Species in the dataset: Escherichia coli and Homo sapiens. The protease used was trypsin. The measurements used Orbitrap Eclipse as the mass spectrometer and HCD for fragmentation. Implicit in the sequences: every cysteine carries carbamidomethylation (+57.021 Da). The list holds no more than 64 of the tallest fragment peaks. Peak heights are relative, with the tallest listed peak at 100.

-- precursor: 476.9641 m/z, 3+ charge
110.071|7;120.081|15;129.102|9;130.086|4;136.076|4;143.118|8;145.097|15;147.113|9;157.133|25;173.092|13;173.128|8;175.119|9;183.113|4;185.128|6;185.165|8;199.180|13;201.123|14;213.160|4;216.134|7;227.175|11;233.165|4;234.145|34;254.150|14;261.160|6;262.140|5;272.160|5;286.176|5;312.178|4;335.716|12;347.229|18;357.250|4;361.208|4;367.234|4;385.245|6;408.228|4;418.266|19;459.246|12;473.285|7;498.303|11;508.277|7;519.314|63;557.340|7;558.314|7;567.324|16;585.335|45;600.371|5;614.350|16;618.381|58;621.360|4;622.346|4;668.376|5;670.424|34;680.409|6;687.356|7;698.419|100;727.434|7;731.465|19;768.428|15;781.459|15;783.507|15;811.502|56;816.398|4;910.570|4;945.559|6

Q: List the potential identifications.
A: IRVESLLVTAISK
Confidence: 0.99

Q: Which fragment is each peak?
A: 147.113: y1 | 234.145: y2 | 347.229: y3 | 418.266: y4 | 519.314: y5 | 618.381: y6 | 731.465: y7 | 498.303: b4 | 585.335: b5 | 698.419: b6 | 811.502: b7 | 910.570: b8 | 129.102: y1-H2O | 130.086: y1-NH3 | 216.134: y2-H2O | 201.123: y4-NH3^2 | 600.371: y6-H2O | 567.324: b5-H2O | 680.409: b6-H2O | 557.340: a5 | 670.424: a6 | 783.507: a7 | 145.097: internal-TA-CO | 157.133: internal-AI-CO | 173.092: internal-TA | 185.128: internal-AI | 185.165: internal-LV-CO | 199.180: internal-LL-CO | 213.160: internal-LV | 227.175: internal-LL | 254.150: internal-VTA-H2O | 272.160: internal-VTA | 286.176: internal-TAI | 385.245: internal-LVTA

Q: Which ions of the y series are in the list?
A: y1, y2, y3, y4, y5, y6 and y7.

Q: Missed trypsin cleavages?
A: Yes, 1; the enzyme did not cut after R2.

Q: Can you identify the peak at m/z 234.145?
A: The peak at m/z 234.145 is assigned to y2, which represents the last 2 residues (SK), charge 1+.